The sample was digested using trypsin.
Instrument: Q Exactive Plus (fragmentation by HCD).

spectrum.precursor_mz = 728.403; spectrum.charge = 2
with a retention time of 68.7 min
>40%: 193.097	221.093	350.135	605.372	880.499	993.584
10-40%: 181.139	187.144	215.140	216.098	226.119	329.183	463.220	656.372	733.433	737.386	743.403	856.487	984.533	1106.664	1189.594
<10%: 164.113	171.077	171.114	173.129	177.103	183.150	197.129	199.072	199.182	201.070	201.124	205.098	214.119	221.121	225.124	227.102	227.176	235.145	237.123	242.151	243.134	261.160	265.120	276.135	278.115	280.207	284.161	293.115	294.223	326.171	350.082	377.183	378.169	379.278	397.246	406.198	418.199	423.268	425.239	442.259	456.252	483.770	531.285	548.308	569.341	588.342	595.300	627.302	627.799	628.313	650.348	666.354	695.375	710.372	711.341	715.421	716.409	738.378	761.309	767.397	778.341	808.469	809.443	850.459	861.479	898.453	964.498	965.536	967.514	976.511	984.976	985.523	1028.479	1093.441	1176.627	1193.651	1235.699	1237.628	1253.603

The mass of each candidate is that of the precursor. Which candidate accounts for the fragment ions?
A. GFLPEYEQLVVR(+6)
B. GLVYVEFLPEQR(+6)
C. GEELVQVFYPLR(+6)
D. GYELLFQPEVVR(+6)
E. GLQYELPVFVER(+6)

It's D: GYELLFQPEVVR(+6).

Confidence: 99%
Fragment assignments: y1 at 181.139 | y2 at 280.207 | y3 at 379.278 | y5 at 605.372 | y6 at 733.433 | y7 at 880.499 | y8 at 993.584 | y9 at 1106.664 | y10 at 1235.699 | b2 at 221.093 | b3 at 350.135 | b4 at 463.220 | y1-NH3 at 164.113 | y5-NH3 at 588.342 | y6-H2O at 715.421 | y6-NH3 at 716.409 | a2 at 193.097 | LL-CO internal at 199.182 | EL-CO internal at 215.140 | EL-H2O internal at 225.124 | QP internal at 226.119 | PE internal at 227.102 | LL internal at 227.176 | EL internal at 243.134 | LF internal at 261.160 | YE-CO internal at 265.120 | FQ internal at 276.135 | YE internal at 293.115 | PEV internal at 326.171 | YEL internal at 406.198 | PEVV internal at 425.239